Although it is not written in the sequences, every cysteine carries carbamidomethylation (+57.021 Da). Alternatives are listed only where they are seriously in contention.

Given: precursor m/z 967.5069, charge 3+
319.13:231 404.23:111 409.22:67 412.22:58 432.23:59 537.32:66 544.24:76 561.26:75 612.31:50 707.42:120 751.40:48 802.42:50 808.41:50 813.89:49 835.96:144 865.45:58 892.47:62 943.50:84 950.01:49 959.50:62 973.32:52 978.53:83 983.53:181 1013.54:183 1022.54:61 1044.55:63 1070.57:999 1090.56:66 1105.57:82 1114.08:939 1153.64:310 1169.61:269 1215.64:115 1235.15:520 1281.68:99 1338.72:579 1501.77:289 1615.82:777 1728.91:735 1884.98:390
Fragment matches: 409.22 y3, 537.32 y4, 707.42 y6, 983.53 y8, 1153.64 y10, 1281.68 y11, 1338.72 y12, 1501.77 y13, 751.40 y13^2, 1615.82 y14, 808.41 y14^2, 1728.91 y15, 1884.98 y17, 978.53 y18^2, 1070.57 y20^2, 1114.08 y21^2, 1235.15 y23^2, 319.13 b3, 432.23 b4, 561.26 b5, 1105.57 y21-17^2, 544.24 b5-17, 412.22 internal PSAGV
Proposed peptide: FGNIEISPSAGVLNYGQGLFEGLKAYR - 0.99
PTMs: none
Calculated monoisotopic mass: 2899.4868 Da
Bond coverage: 17 of 26
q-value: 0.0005
Neutral mass: 2899.499 Da
Stretches of unproven order: F1-N3, P8-S9, G11-V12, G18-L19, F20-E21, G22-L23, A25-R27

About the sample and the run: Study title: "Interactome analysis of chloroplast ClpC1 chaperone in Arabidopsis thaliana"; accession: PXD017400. The sample is from Arabidopsis thaliana. Conditions of this sample: material: rosette leaf, StrepTactin affinity eluate. Proteolysis: trypsin. Instrument: Q Exactive.